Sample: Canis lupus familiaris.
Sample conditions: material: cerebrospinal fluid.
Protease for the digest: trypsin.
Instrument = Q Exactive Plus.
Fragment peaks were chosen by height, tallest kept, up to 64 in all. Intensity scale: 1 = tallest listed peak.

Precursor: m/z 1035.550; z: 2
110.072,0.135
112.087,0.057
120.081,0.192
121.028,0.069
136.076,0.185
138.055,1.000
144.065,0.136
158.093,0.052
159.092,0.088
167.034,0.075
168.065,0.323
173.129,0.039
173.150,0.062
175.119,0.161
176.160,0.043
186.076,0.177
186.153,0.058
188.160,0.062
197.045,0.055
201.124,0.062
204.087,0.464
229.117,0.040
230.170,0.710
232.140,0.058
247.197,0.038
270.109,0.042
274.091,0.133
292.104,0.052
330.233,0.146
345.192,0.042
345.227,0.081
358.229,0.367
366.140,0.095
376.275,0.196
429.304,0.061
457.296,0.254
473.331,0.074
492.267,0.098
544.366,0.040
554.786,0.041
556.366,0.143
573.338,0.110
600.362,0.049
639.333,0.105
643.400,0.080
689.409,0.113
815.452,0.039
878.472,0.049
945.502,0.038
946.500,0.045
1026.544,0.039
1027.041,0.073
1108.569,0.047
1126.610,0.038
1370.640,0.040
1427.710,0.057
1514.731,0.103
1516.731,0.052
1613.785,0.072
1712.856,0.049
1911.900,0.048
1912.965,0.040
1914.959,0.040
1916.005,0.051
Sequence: [TMT6plex]-QVVSGMNYFLEVEIGR
Match confidence: confident, 99%
Competing matches: none found
Modifications: a TMT 6/10/11-plex tag on the N-terminus
Theoretical neutral mass: 2069.0819 Da
Cleavages seen: 11 of 15
Neutral mass: 2069.085 Da
Assigned peaks:
110.072,0.135 = none
112.087,0.057 = R-NH3 immonium
120.081,0.192 = F immonium
121.028,0.069 = none
136.076,0.185 = Y immonium
138.055,1.000 = none
144.065,0.136 = none
158.093,0.052 = y1-NH3
159.092,0.088 = none
167.034,0.075 = none
168.065,0.323 = none
173.129,0.039 = none
173.150,0.062 = none
175.119,0.161 = y1
176.160,0.043 = none
186.076,0.177 = none
186.153,0.058 = none
188.160,0.062 = none
197.045,0.055 = none
201.124,0.062 = none
204.087,0.464 = none
229.117,0.040 = none
230.170,0.710 = whole tag
232.140,0.058 = y2
247.197,0.038 = none
270.109,0.042 = none
274.091,0.133 = none
292.104,0.052 = none
330.233,0.146 = a1
345.192,0.042 = none
345.227,0.081 = y3
358.229,0.367 = b1
366.140,0.095 = none
376.275,0.196 = none
429.304,0.061 = a2
457.296,0.254 = b2
473.331,0.074 = none
492.267,0.098 = none
544.366,0.040 = none
554.786,0.041 = y9-NH3²⁺
556.366,0.143 = b3
573.338,0.110 = y5
600.362,0.049 = none
639.333,0.105 = none
643.400,0.080 = b4
689.409,0.113 = none
815.452,0.039 = y7
878.472,0.049 = none
945.502,0.038 = b7
946.500,0.045 = b7 isotope
1026.544,0.039 = parent-H2O²⁺
1027.041,0.073 = parent-NH3²⁺
1108.569,0.047 = b8
1126.610,0.038 = none
1370.640,0.040 = none
1427.710,0.057 = y12
1514.731,0.103 = y13
1516.731,0.052 = none
1613.785,0.072 = y14
1712.856,0.049 = y15
1911.900,0.048 = none
1912.965,0.040 = none
1914.959,0.040 = none
1916.005,0.051 = none